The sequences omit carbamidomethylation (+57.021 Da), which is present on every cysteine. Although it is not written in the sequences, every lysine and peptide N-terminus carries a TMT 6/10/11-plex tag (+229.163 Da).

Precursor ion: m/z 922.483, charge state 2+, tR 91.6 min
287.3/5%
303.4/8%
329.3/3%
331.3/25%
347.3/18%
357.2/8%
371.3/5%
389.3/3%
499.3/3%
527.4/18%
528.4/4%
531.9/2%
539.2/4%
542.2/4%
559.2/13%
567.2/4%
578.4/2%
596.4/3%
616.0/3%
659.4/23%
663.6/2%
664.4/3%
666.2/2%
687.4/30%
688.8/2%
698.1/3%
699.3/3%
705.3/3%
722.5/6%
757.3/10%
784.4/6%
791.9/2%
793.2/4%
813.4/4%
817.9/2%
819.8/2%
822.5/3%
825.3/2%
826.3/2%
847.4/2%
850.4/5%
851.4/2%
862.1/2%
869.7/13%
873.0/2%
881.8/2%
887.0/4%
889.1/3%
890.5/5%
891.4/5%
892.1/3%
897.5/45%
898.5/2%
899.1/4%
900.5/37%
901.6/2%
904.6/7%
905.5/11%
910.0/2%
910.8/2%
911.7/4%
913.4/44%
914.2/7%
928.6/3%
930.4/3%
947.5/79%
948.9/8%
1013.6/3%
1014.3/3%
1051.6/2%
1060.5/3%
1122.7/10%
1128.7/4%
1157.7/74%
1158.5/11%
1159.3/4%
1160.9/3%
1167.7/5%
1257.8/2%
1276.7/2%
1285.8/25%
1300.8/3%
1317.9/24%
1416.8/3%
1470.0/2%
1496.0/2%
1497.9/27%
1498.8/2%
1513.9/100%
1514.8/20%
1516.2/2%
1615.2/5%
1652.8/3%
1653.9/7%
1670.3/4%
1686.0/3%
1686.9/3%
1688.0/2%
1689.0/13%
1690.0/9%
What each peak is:
303.4,a1
329.3,y3-H2O
331.3,b1
347.3,y3
527.4,b3
528.4,b3 M+1
559.2,y5
659.4,a4 or y12++
687.4,b4
705.3,y6-NH3
722.5,y6
757.3,y14++
784.4,b5
869.7,a6
897.5,b6
898.5,b6 M+1
913.4,precursor-H2O++
947.5,y9
1122.7,b9
1157.7,y11
1158.5,y11 M+1
1257.8,a10
1285.8,b10
1300.8,y12-NH3
1317.9,y12
1416.8,y13
1497.9,b12
1498.8,b12 M+1
1513.9,y14
1514.8,y14 M+1
Plausible peptides:
#1 TPVCPIPGAYPDTAR (very high)
Modifications: only the fixed ones
Explained intensity: 69%
Cleavages seen: 9 of 14
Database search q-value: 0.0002

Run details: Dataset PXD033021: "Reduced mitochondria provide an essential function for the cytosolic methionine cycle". Organism(s): Paratrimastix pyriformis. Sample conditions: material: cells; tmt channels: differential centrifugation subcellular fractions (LOPIT). Protease used: trypsin. The fragmentation method was CID, and the measurements were made on Orbitrap Fusion. Fragment m/z values are accurate only to about 0.5.